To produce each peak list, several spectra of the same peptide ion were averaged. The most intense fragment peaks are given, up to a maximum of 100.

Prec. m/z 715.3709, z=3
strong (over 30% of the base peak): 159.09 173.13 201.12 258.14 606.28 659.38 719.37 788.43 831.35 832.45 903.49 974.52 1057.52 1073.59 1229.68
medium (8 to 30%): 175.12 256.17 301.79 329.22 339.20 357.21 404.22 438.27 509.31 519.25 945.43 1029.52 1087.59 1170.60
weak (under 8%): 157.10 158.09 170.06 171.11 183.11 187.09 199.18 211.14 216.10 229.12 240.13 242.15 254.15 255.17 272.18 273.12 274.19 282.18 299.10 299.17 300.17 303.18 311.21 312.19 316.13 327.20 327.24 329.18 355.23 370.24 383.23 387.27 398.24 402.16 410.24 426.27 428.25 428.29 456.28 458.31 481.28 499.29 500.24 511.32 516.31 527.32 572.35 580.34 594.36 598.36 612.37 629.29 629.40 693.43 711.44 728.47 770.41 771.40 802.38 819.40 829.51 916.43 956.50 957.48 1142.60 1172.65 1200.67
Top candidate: LRDDESDLILWESNAIVR
Reliability: secure, 99%
PTMs: none | Species: Escherichia coli | Residues the ladder does not order: L1-D4, S6-D7
Assignments:
mz,ion
175.12,y1 +R
274.19,y2 +V
387.27,y3 +I
458.31,y4 +A
572.35,y5 +N
659.38,y6 +S
788.43,y7 +E
1087.59,y9 +LW
1200.67,y10 +I
500.24,b4
629.29,b5 +E
831.35,b7 +SD
1057.52,b9 +LI
1170.60,b10 +L
158.09,y1-NH3
370.24,y3-NH3
770.41,y7-H2O
771.40,y7-NH3
956.50,y8-H2O
957.48,y8-NH3
1029.52,a9
1142.60,a10
273.12,SNA internal
299.17,NAI internal
398.24,NAIV internal
402.16,ESNA internal
159.09,immonium W

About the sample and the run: The sample was taken from Escherichia coli. Peptide fragmentation: HCD.